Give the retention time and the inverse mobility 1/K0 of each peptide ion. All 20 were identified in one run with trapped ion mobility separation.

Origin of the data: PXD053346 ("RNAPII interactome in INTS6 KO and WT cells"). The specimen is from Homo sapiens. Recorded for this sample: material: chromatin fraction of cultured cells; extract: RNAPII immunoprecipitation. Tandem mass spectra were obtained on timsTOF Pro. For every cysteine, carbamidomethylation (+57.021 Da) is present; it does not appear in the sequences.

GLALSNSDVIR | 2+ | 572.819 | 22.4 min | 0.889
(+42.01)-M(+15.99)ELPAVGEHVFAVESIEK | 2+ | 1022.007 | 36.1 min | 1.235
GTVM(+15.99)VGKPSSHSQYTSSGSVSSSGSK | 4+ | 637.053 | 9.5 min | 0.875
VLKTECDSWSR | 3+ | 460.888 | 12.6 min | 0.748
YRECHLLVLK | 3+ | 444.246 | 17.1 min | 0.784
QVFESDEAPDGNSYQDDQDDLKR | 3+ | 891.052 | 18.0 min | 0.938
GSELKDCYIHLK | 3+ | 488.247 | 16.9 min | 0.763
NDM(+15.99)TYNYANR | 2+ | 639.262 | 11.0 min | 0.884
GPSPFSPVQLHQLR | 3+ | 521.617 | 24.9 min | 0.769
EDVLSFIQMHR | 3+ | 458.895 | 32.9 min | 0.747
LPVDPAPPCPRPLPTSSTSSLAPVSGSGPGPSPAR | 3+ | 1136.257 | 26.9 min | 1.069
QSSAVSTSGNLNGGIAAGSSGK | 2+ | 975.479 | 15.2 min | 1.111
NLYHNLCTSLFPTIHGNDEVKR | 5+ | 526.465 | 27.2 min | 0.837
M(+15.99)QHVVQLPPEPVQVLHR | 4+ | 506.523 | 23.6 min | 0.809
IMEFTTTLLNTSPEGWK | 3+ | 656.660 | 38.9 min | 0.848
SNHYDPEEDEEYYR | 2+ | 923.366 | 15.1 min | 1.081
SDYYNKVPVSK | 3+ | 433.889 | 12.7 min | 0.762
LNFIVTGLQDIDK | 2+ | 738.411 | 37.9 min | 1.013
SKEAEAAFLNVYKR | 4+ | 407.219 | 19.6 min | 0.765
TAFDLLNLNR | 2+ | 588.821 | 34.2 min | 0.877